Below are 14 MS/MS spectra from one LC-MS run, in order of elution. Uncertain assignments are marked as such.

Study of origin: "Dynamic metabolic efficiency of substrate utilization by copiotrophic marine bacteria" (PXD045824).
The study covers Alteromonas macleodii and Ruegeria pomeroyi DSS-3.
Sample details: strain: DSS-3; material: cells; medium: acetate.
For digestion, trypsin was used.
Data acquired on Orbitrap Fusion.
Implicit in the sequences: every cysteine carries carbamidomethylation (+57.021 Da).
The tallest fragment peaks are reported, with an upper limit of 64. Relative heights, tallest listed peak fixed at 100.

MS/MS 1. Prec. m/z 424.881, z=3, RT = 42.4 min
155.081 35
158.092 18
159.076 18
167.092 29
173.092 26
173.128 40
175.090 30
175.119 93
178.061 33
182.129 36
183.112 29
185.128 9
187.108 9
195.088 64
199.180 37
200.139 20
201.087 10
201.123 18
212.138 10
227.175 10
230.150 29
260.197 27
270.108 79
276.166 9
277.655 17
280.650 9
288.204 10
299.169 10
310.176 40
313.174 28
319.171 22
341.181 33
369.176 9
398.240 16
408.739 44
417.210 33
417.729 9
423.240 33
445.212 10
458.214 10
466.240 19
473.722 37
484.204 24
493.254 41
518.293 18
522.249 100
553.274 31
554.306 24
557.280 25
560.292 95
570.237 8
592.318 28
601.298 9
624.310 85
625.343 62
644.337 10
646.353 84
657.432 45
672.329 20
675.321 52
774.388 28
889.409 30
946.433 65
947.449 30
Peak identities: y1 (175.119), y2 (276.166), y4 (560.292), y4^2+ (280.650), y5 (675.321), y6 (774.388), y7 (889.409), y7^2+ (445.212), y8 (946.433), y8^2+ (473.722), y9^2+ (522.249), b2 (230.150), y1-NH3 (158.092), b2-H2O (212.138), b3-NH3 (310.176), internal PGD (270.108), internal PGDV (369.176), internal PGDVD (484.204)
Best hit: TKPGDVDHFTR (confidence 99%)
Matched intensity: 36%
Peptide ends: one end was not made by the enzyme

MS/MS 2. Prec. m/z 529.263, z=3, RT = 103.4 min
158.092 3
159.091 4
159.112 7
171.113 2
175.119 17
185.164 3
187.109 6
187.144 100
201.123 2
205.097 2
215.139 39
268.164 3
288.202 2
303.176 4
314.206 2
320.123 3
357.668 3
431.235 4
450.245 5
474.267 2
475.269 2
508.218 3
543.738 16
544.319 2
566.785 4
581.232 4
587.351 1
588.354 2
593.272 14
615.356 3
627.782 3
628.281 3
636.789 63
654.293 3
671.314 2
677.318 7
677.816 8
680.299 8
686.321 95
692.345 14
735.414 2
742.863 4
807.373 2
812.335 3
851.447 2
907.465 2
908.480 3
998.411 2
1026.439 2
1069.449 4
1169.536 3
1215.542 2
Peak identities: y1 (175.119), y3 (303.176), y4 (450.245), y7 (692.345), y9^2+ (508.218), y10^2+ (543.738), y11^2+ (593.272), y12^2+ (636.789), y13^2+ (686.321), y14^2+ (742.863), b2 (215.139), b3 (314.206), y1-NH3 (158.092), y8-NH3 (812.335), y9-NH3 (998.411), y10-NH3 (1069.449), y12-H2O^2+ (627.782), y13-H2O^2+ (677.318), y13-NH3^2+ (677.816), a2 (187.144), internal VS-CO (159.112), internal VA (171.113), internal VS (187.109), internal FG (205.097), imm. W (159.091), y12-H2O^2+ isotope (628.281)
Best hit: TLVSVAWDGGQFGAR + a sodium ion in place of a proton (+21.982 Da) (site open) (confidence 90%)

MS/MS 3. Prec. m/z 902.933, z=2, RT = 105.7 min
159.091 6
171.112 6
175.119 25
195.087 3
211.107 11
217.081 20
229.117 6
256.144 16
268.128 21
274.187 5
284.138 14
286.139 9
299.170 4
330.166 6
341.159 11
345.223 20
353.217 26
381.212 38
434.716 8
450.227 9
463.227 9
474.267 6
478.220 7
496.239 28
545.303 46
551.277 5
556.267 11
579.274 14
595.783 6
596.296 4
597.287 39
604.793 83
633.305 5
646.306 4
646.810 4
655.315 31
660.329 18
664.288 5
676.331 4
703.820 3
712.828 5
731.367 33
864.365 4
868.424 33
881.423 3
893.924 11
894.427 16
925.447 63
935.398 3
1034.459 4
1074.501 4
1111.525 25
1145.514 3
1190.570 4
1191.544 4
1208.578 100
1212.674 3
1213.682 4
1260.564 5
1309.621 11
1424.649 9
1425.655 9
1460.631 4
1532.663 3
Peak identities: y1 (175.119), y2 (274.187), y3 (345.223), y4 (474.267), y5 (545.303), y6 (660.329), y7 (731.367), y8 (868.424), y8^2+ (434.716), y9 (925.447), y9^2+ (463.227), y10 (1111.525), y10^2+ (556.267), y11 (1208.578), y11^2+ (604.793), y12 (1309.621), y12^2+ (655.315), y13 (1424.649), y13^2+ (712.828), b2 (211.107), b3 (268.128), b4 (381.212), b5 (496.239), b6 (597.287), b10 (1074.501), b12 (1260.564), b14 (1460.631), y11-H2O (1190.570), y11-NH3 (1191.544), y11-H2O^2+ (595.783), y12-H2O^2+ (646.306), y12-NH3^2+ (646.810), y13-H2O^2+ (703.820), b6-H2O (579.274), b7-H2O (676.331), a4 (353.217), precursor-H2O^2+ (893.924), precursor-NH3^2+ (894.427), internal GL (171.112), internal GH (195.087), internal DT (217.081), internal LD (229.117), internal PW-CO (256.144), internal PW (284.138), internal GLD (286.139), internal LDT (330.166), internal PWG (341.159), internal PWGH (478.220), imm. W (159.091), y13 isotope (1425.655)
Best hit: IN[-17.0265]GLDTPWGHADAEAVR (confidence 75%)

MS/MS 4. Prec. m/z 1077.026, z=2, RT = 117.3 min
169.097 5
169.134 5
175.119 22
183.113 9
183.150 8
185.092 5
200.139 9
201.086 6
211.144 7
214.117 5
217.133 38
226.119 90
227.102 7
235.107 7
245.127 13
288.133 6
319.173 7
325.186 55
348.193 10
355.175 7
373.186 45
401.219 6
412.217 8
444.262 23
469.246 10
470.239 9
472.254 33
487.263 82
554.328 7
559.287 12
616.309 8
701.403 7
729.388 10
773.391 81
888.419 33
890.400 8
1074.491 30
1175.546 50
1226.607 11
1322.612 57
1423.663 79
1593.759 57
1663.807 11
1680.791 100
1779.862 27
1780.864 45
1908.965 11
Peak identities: y1 (175.119), y3 (319.173), y5 (487.263), y8 (773.391), y9 (888.419), y10 (1074.491), y11 (1175.546), y12 (1322.612), y13 (1423.663), y15 (1593.759), y16 (1680.791), y17 (1779.862), b2 (245.127), b3 (373.186), b4 (472.254), b5 (559.287), b6 (616.309), b7 (729.388), y5-H2O (469.246), y5-NH3 (470.239), b3-H2O (355.175), a2 (217.133), a4 (444.262), internal PA (169.097), internal PQ (226.119), internal TW (288.133), internal PQV (325.186), internal PQVS (412.217), y17 isotope (1780.864)
Best hit: FPQVSGLTFTWDSAQPAGSR picked at isotope +1 (confidence 99%)
Matched intensity: 88%

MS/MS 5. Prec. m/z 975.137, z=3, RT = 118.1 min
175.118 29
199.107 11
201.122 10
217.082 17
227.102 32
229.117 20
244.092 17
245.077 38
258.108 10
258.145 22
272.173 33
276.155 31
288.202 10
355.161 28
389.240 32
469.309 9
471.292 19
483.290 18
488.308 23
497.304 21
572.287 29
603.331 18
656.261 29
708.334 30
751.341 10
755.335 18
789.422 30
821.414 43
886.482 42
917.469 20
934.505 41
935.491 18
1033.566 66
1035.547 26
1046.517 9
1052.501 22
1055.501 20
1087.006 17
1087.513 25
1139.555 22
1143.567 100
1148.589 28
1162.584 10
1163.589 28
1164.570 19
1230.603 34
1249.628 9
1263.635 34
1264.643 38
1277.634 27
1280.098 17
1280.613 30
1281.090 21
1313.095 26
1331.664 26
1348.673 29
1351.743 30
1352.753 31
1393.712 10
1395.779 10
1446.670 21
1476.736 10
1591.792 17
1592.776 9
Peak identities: y2 (276.155), y3 (389.240), y4 (488.308), y5 (603.331), y6 (789.422), y7 (917.469), y8 (1046.517), y9 (1143.567), y9^2+ (572.287), y10 (1230.603), y11 (1331.664), y12 (1446.670), b2 (229.117), b7 (708.334), b8 (821.414), b9 (934.505), b10 (1033.566), b11 (1148.589), b12 (1277.634), b13 (1348.673), b14 (1476.736), a2 (201.122), a3 (258.145), internal PE-CO (199.107), internal DT (217.082), internal PE (227.102), internal QD (244.092), internal DE (245.077), internal EQ (258.108), internal PEQ (355.161), internal PEQWDV (755.335)
Best hit: LDGGIDHILVDEAQDTSPEQWDVIEK picked at isotope +1 (confidence 99%)
Matched intensity: 55%

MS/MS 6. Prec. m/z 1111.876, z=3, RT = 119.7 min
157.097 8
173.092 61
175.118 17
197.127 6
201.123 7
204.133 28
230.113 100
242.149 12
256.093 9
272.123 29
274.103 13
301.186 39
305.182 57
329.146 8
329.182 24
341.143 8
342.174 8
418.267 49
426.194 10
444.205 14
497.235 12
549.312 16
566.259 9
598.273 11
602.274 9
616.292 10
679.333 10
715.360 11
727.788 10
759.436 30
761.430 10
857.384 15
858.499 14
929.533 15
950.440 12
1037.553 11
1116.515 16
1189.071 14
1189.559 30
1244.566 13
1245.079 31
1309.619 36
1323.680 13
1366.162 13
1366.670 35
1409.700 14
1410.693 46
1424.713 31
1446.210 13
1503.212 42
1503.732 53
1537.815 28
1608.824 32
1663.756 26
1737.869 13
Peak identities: y2 (204.133), y3 (305.182), y4 (418.267), y7 (759.436), y8 (858.499), y9 (929.533), y14 (1503.732), y15 (1663.756), y17^2+ (950.440), y22^2+ (1189.071), y24^2+ (1309.619), y25^2+ (1366.162), y26^2+ (1409.700), b2 (173.092), b3 (230.113), b4 (329.182), b5 (444.205), b7 (602.274), b8 (715.360), y4-NH3^2+ (201.123), y13-NH3^2+ (679.333), y23-NH3^2+ (1244.566), b5-H2O (426.194), b6-H2O (497.235), a4 (301.186), internal GV (157.097), internal LQ (242.149), internal DAS-H2O (256.093), internal GVD (272.123), internal DAS (274.103), internal NNI (342.174), y23-NH3^2+ isotope (1245.079), y25^2+ isotope (1366.670)
Best hit: TAGVDASILQFTGTAHVCESQDDAVNNILTGK picked at isotope +1 (confidence 99%)
Matched intensity: 68%

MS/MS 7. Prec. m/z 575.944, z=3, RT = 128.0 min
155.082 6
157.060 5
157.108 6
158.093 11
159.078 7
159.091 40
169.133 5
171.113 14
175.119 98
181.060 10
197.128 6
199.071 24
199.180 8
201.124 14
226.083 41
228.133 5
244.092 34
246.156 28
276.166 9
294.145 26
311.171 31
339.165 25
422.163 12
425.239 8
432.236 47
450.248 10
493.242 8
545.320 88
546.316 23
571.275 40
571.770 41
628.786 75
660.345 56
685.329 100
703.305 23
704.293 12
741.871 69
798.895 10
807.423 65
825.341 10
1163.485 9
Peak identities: y1 (175.119), y2 (246.156), y3 (432.236), y4 (545.320), y5 (660.345), y10^2+ (628.786), y11^2+ (685.329), y12^2+ (741.871), y13^2+ (798.895), b2 (244.092), y1-H2O (157.108), y1-NH3 (158.093), b2-H2O (226.083), b3-H2O (339.165), b6-H2O (703.305), b6-NH3 (704.293), internal NL (228.133), imm. W (159.091)
Best hit: ENLLDNPTFDLWAR with a sodium ion in place of a proton (+21.982 Da); the site is not settled (confidence 90%)

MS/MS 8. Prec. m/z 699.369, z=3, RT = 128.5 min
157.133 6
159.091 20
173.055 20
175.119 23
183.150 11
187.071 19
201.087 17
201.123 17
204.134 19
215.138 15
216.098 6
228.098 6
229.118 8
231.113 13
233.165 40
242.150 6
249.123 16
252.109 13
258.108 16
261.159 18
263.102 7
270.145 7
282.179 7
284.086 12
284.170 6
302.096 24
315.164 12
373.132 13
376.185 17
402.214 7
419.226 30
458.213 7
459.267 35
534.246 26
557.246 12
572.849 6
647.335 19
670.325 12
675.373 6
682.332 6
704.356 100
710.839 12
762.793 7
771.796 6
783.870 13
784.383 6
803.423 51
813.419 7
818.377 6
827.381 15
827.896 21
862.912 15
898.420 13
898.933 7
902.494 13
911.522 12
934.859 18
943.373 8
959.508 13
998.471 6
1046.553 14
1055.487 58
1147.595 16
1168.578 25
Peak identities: y2 (204.134), y4 (419.226), y5 (534.246), y6 (647.335), y7 (704.356), y8 (803.423), y8^2+ (402.214), y9 (902.494), y10 (959.508), y11 (1046.553), y12 (1147.595), b2 (261.159), b3 (376.185), b6 (675.373), y3-NH3 (315.164), a2 (233.165)
Best hit: LFDSVLSSVTSGVVGLDSQGK picked at isotope +1 (confidence 99%)
Matched intensity: 38%

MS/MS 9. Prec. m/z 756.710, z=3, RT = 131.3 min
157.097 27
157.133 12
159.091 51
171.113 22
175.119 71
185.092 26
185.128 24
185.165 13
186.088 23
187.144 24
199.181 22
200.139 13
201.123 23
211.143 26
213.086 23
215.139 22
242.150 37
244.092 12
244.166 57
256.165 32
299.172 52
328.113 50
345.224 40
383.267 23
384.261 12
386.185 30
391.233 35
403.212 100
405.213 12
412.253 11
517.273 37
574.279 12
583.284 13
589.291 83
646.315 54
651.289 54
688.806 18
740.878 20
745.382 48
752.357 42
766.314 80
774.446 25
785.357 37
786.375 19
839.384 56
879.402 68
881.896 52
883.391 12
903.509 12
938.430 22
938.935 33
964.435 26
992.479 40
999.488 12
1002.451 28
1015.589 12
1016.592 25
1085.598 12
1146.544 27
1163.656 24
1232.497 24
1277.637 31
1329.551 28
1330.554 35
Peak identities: y1 (175.119), y3 (403.212), y4 (589.291), y5 (752.357), y6 (839.384), y7 (1002.451), y9 (1232.497), y10 (1329.551), b2 (157.097), b3 (256.165), y3-NH3 (386.185), internal LAN (299.172), internal PDD (328.113), internal GVLL (383.267), internal LLAN (412.253), imm. W (159.091), y10 isotope (1330.554)
Best hit: VGVLLANLGTPDDYSYWPMR picked at isotope +1 (confidence 98%)
Matched intensity: 36%

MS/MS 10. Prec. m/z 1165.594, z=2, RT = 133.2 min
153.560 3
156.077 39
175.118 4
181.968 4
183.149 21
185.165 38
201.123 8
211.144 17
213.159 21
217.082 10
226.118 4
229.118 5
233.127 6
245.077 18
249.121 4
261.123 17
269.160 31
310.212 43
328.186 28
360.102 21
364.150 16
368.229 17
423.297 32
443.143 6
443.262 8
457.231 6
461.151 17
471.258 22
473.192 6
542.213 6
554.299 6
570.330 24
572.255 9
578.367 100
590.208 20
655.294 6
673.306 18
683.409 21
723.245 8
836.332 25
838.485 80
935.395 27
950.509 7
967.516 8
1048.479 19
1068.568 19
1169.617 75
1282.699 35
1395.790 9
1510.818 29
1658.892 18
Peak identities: y1 (156.077), y2 (269.160), y3 (368.229), y5 (578.367), y7 (838.485), y8 (967.516), y9 (1068.568), y10 (1169.617), y11 (1282.699), y12 (1395.790), y13 (1510.818), b2 (213.159), b3 (328.186), b4 (457.231), b5 (572.255), b6 (673.306), b8 (935.395), b9 (1048.479), b6-H2O (655.294), a2 (185.165), internal PL-CO (183.149), internal ID-CO (201.123), internal PL (211.144), internal DT (217.082), internal ID (229.118), internal PY-CO (233.127), internal DE (245.077), internal TF (249.121), internal PY (261.123), internal PLV (310.212), internal DED (360.102), internal DTF (364.150), internal PLVL (423.297), internal DEDT (461.151), internal PYPL (471.258), internal PYPLV (570.330), internal PYPLVL (683.409)
Best hit: VIDEDTFDLITTEPYPLVLH (confidence 99%)
Matched intensity: 88%
Peptide ends: one end was not made by the enzyme

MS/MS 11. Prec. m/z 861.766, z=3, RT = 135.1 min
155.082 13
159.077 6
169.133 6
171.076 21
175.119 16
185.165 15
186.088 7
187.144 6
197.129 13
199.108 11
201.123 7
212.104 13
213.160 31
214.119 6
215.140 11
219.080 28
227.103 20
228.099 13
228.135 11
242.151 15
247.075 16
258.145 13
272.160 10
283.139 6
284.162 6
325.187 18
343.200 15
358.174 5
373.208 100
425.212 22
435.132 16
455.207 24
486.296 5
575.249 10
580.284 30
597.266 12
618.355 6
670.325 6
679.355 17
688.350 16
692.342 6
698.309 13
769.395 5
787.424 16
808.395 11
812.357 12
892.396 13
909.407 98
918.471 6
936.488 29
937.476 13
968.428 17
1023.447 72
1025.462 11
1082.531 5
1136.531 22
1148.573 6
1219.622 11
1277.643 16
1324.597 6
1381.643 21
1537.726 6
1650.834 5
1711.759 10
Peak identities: y1 (175.119), y3 (425.212), y5 (597.266), y6 (698.309), y7 (812.357), y8 (909.407), y8^2+ (455.207), y9 (1023.447), y10 (1136.531), y12 (1324.597), y13 (1381.643), b2 (247.075), b6 (575.249), b7-H2O (670.325), b8-H2O (769.395), a2 (219.080), internal IGS (258.145), internal TGL (272.160), internal INP (325.187)
Best hit: DMGTGLLVTSLIGSTINPNTGDYSR picked at isotope +1 (confidence 99%)
Matched intensity: 40%

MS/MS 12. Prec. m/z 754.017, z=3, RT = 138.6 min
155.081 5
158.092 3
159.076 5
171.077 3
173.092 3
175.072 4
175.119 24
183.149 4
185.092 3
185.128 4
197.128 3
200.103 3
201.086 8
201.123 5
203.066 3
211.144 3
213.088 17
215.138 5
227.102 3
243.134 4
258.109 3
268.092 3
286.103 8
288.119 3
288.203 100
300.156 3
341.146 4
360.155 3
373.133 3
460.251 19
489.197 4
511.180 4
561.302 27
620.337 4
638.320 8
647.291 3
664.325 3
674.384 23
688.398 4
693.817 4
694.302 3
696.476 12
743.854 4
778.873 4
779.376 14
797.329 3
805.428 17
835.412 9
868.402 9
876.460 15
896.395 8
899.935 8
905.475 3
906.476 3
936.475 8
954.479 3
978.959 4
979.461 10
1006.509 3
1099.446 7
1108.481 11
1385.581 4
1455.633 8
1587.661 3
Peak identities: y1 (175.119), y2 (288.203), y4 (460.251), y5 (561.302), y6 (674.384), y7 (805.428), y8 (876.460), y12^2+ (693.817), y14^2+ (778.873), y15^2+ (835.412), y16^2+ (899.935), b2 (203.066), b11 (1108.481), b14 (1455.633), y1-NH3 (158.092), b3-H2O (286.103), b4-H2O (373.133), a2 (175.072), internal SA (159.076), internal AE-CO (173.092), internal LA (185.128), internal VP (197.128), internal AE (201.086), internal LT (215.138), internal EL (243.134), internal SAE (288.119), internal PD[+21.9819]FE (511.180)
Best hit: DSTSAELAVPDFEAMLTGDIR with a sodium ion in place of a proton (+21.982 Da); the site is not settled (confidence 90%)

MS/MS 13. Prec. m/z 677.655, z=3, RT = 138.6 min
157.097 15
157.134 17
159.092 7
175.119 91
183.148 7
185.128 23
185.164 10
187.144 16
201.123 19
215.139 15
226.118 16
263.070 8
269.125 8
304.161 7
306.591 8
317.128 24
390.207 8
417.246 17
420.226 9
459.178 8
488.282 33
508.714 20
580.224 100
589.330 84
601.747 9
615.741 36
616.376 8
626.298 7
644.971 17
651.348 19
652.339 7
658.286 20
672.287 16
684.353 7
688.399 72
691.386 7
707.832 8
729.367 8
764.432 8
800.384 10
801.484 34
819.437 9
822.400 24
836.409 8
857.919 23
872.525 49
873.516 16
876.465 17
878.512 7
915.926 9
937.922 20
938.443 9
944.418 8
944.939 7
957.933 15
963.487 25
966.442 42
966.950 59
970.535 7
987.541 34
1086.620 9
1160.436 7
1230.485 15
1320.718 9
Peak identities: y1 (175.119), y2 (304.161), y3 (417.246), y4 (488.282), y5 (589.330), y6 (688.399), y7 (801.484), y8 (872.525), y9 (987.541), y10 (1086.620), y12 (1320.718), y15^2+ (822.400), y16^2+ (857.919), y18^2+ (966.442), b2 (157.097), b3 (317.128), b12 (1230.485), y18-NH3^2+ (957.933), internal AL-CO (157.134), internal AL (185.128), internal VT (201.123), y18^2+ isotope (966.950)
Best hit: VGCAADVYAVDALVTAIER, carrying a calcium ion in place of two protons (+37.947 Da) at an undetermined site (confidence 90%)

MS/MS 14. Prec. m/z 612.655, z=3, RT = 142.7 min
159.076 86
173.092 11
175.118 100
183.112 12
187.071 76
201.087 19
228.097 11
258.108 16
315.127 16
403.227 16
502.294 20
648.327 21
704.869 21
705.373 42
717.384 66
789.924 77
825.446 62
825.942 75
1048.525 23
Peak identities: y1 (175.118), y3 (403.227), y4 (502.294), y7 (717.384), y13^2+ (648.327), y14^2+ (704.869), y16^2+ (789.924), y17^2+ (825.446), b2 (187.071), b3 (258.108), b4 (315.127), b11 (1048.525), a2 (159.076), y17^2+ isotope (825.942)
Best hit: DAAGLLTLAAEAGSAVIDR with a sodium ion in place of a proton (+21.982 Da) (unlocalised) (confidence 90%)